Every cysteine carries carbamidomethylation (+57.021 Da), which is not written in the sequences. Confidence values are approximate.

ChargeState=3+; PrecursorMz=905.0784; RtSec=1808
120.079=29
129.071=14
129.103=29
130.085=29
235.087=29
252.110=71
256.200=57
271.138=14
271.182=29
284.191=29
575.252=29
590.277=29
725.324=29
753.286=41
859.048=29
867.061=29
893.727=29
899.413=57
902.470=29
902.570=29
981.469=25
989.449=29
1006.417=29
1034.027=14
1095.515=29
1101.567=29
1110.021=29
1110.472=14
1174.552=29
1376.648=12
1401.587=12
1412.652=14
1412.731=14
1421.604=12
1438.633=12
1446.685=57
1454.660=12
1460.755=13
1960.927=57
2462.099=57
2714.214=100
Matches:
1. NHNEEEPGVFNAEEKFEEYFVR, 90%
Modifications: none
Calculated monoisotopic mass: 2712.2092 Da
Error: +1.5 ppm
Matched intensity: 39%
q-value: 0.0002
Measured neutral mass: 2712.213 Da
What each peak is: 252.110: b2; 899.413: prec-NH3^3; 1446.685: y11; 1960.927: y16; 2462.099: y20; 753.286: b6; 120.079: imm. F; 867.061: y21^3; 1006.417: b9; 1110.021: y18^2; 1174.552: y19^2

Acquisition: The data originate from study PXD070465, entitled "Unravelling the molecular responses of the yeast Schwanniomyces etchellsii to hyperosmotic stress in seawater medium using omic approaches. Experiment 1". The sample: organism: Schwanniomyces etchellsii; strain: CECT 11406; material: yeast cells. Protease for the digest: trypsin. Measurements were performed with TripleTOF 6600+ as the instrument.